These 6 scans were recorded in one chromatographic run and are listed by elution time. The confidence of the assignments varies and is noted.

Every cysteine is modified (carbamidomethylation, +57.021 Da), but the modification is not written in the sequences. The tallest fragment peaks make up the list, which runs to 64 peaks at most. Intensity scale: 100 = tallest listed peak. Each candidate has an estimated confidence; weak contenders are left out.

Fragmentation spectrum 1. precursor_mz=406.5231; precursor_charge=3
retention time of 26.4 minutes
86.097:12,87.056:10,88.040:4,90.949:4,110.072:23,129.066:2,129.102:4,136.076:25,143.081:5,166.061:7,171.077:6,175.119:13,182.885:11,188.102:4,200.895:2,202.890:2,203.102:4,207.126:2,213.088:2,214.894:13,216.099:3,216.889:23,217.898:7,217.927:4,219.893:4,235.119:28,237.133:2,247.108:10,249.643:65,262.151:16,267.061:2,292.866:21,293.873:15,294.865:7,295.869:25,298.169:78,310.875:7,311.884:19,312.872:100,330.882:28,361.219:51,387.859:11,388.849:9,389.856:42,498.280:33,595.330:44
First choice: NTEYDPHVSR
Assignment confidence: firm
Monoisotopic mass: 1216.5473 Da
Mass error: +0.2 ppm
Share of listed intensity explained: 50%
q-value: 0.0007
Precursor neutral mass: 1216.547 Da
Peak identities: 87.056 (a1) | 88.040 (immonium D) | 110.072 (immonium H) | 136.076 (immonium Y) | 175.119 (y1) | 188.102 (a2) | 207.126 (int(PH-CO)) | 213.088 (int(DP)) | 216.099 (b2) | 235.119 (int(PH)) | 237.133 (int(HV)) | 249.643 (y4 2+) | 262.151 (y2) | 298.169 (y5 2+) | 361.219 (y3) | 498.280 (y4) | 595.330 (y5)

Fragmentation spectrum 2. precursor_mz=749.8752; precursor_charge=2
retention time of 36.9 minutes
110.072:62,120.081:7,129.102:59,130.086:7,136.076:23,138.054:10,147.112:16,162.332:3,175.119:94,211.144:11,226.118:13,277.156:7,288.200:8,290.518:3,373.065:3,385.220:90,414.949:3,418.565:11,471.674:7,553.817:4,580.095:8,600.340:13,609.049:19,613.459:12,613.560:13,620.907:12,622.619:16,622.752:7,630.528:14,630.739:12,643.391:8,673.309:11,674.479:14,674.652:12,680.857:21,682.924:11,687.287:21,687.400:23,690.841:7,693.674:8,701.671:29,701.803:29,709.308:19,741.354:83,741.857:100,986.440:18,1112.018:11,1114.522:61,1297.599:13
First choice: unassigned
Precursor neutral mass: 1497.736 Da

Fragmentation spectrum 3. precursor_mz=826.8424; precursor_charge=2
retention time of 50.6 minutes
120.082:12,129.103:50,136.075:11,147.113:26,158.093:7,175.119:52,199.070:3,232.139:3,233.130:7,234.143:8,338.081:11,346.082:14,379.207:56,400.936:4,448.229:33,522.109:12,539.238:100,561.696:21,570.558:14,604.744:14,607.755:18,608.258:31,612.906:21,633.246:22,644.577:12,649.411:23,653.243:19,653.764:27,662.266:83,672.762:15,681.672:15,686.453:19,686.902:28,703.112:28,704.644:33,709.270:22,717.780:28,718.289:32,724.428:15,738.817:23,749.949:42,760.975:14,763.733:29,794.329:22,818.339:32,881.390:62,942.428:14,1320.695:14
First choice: not identified
Precursor neutral mass: 1651.670 Da

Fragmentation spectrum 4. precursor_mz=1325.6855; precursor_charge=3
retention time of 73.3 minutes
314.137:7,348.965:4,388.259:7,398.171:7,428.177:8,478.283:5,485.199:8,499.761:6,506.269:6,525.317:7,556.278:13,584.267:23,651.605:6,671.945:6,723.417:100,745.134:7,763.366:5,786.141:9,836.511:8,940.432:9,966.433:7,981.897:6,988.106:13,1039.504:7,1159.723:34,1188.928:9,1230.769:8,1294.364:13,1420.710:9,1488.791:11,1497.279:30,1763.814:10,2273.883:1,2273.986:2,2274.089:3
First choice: TSPLPESNGVPEGNIESNVVISHEEEAPILIPTHGIAK
Assignment confidence: tentative
Precursor neutral mass: 3974.035 Da
Peak identities: 314.137 (int(PES)) | 388.259 (y4) | 398.171 (int(PEGN)) | 428.177 (int(PESN)) | 485.199 (int(PESNG)) | 525.317 (y5) | 584.267 (int(PESNGV)) | 723.417 (y7) | 836.511 (y8) | 1159.723 (y11) | 1230.769 (y12) | 1488.791 (y28-NH3 2+) | 1497.279 (y28 2+)

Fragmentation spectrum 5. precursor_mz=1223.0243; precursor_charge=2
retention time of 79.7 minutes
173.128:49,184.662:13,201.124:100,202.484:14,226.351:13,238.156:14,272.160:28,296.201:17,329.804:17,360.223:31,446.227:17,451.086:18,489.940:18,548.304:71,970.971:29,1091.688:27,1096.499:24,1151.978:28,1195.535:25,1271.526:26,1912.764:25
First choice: unidentified
Precursor neutral mass: 2444.034 Da

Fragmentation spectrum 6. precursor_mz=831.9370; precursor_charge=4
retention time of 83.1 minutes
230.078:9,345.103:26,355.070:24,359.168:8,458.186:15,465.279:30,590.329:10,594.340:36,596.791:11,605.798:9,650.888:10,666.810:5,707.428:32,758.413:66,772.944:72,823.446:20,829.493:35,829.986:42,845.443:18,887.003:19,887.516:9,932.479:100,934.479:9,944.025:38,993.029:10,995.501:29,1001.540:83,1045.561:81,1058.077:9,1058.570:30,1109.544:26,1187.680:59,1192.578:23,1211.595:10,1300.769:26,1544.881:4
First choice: no reliable match
Precursor neutral mass: 3323.719 Da

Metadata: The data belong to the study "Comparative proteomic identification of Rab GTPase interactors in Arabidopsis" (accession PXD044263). Sample: Arabidopsis thaliana. Recorded for this sample: strain: Col-0; material: roots; treatment: naphthyl acetic acid; dose: 5 µM; time: 3 days after treatment (17 days growth); medium: 0.3x Murashige and Skoog, 1% sucrose, liquid; extract: anti-GFP co-immunoprecipitation of crosslinked microsomes. Proteolysis was carried out with trypsin. Instrument = Q Exactive.